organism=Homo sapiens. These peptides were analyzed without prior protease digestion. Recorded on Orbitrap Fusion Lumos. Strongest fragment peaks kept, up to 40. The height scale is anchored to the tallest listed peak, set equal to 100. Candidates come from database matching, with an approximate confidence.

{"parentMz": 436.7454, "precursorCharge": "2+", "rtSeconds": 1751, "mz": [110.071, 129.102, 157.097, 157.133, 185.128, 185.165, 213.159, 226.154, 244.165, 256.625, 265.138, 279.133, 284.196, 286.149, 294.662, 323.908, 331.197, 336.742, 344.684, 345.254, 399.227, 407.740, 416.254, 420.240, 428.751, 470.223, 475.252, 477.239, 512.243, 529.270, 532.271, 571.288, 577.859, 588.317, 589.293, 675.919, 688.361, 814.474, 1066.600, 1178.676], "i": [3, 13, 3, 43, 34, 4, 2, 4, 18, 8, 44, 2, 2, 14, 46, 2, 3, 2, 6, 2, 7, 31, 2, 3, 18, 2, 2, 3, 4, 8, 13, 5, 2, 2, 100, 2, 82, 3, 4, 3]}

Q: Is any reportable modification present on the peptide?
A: The answer is no.

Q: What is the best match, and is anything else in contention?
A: ALVGGGSSPK - 99%

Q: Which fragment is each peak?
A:
- 244.165: y2+
- 331.197: y3+
- 475.252: y5+
- 532.271: y6+
- 589.293: y7+
- 688.361: y8+
- 344.684: y8++
- 185.128: b2+
- 284.196: b3+
- 129.102: y1-H2O+
- 226.154: y2-H2O+
- 571.288: y7-H2O+
- 157.133: a2+
- 157.097: internal VG
- 185.165: internal LV-CO
- 213.159: internal LV

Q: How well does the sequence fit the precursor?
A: The theoretical m/z is 436.7454, which gives an error of -0.1 ppm.

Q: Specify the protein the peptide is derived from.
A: WD repeat domain phosphoinositide-interacting protein 4 (WDR45, Q9Y484), residues 64 to 73.